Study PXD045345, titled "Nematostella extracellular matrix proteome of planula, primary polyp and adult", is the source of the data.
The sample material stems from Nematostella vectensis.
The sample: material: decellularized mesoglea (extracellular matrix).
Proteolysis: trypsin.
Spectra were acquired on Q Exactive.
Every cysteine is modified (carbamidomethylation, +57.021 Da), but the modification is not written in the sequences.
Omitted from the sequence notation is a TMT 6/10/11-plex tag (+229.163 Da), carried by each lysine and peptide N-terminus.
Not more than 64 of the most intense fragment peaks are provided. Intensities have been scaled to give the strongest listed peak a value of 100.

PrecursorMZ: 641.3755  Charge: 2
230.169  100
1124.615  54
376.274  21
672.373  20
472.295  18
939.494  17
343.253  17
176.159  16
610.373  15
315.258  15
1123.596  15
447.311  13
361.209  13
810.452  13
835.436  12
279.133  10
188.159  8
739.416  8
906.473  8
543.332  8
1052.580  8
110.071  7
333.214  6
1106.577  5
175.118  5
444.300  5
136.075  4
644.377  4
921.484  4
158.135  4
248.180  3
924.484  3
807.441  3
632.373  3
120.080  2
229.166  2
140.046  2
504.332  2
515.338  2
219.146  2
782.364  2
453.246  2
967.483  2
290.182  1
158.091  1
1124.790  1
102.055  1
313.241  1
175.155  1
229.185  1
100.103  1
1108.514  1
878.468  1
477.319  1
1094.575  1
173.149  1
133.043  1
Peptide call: IEAEYAK
How sure: 0.99
Mods: only the fixed ones
Molecular formula: C53[13C]8H98N10[15N]2O17
Calculated monoisotopic mass: 1280.7382 Da
Precursor mass error: -1.4 ppm
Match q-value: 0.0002
Species: Nematostella vectensis
Residues the ladder does not order: none
Peak identities:
  102.055 immonium E
  136.075 immonium Y
  230.169 whole tag
  315.258 a1+
  343.253 b1+
  361.209 y4-H2O++
  376.274 y1+
  444.300 a2+
  447.311 y2+
  472.295 b2+
  515.338 a3+
  543.332 b3+
  610.373 y3+
  632.373 precursor-H2O++
  644.377 a4+
  672.373 b4+
  739.416 y4+
  807.441 a5+
  810.452 y5+
  835.436 b5+
  906.473 b6+
  921.484 y6-H2O+
  939.494 y6+